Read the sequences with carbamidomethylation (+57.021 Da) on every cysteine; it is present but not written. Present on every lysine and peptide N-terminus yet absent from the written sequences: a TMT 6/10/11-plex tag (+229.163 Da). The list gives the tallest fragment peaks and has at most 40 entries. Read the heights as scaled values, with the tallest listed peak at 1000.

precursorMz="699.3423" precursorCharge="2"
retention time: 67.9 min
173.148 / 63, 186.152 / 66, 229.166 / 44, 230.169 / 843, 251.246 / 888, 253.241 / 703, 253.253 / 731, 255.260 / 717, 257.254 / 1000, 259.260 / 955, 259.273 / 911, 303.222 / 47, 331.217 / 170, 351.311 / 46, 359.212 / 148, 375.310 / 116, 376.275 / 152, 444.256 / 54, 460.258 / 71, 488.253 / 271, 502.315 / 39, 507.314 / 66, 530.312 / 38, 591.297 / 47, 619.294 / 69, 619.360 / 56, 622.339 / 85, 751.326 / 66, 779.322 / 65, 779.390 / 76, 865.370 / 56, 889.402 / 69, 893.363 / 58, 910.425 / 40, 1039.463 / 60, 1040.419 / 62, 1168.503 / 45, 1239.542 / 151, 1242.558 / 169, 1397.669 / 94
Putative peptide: EEMCNEK (very likely, 90%)
Mods: only the fixed ones; Elemental formula: C51[13C]8H98N12[15N]2O20S2; Bonds covered: 6 of 6; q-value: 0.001; Protein match: receptor protein serine/threonine kinase (MGAL_10B092902, A0A8B6GJE0); Residues: 111-117; Measured neutral mass: 1396.670 Da; Residues the ladder does not order: none
Peak labels: tag ion 230.169, b(2) 488.253, a(1) 331.217, y(1) 376.275, b(1) 359.212, p 1397.669, y(4) 779.390, a(2) 460.258, b(3) 619.294, a(4) 751.326, b(4) 779.322, y(6) 1039.463, b(5) 893.363, y(3) 619.360, a(5) 865.370, a(3) 591.297, y(5) 910.425

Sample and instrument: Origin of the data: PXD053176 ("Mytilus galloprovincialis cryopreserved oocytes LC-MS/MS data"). The biological source of the sample is Mytilus galloprovincialis. The sample: material: oocytes; multiplexed conditions: seawater control, DMSO 1.5 M, ethylene glycol 1.5 M, each cryoprotectant with flash freezing or monitored slow freezing; fraction: 1. Proteins were subjected to digestion with trypsin. The instrument used was LTQ Orbitrap Elite.